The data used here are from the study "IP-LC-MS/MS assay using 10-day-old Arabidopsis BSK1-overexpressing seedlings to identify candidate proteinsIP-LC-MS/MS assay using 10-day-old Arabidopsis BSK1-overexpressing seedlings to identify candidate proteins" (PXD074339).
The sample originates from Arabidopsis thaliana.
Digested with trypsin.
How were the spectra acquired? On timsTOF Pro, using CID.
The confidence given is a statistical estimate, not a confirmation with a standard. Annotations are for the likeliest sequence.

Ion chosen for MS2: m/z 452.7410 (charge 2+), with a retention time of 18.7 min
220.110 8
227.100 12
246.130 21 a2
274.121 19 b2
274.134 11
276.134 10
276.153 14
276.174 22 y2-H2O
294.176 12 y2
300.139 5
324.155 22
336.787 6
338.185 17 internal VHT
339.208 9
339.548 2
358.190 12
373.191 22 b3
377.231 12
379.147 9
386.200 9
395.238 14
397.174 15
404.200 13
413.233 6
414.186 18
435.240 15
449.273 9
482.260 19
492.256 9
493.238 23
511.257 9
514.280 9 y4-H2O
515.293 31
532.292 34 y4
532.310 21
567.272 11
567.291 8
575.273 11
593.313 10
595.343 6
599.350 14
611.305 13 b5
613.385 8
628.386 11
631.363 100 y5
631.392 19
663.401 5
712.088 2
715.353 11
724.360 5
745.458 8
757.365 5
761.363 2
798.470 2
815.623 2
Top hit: C[+57.0215]IVHTFK
Conf.: favoured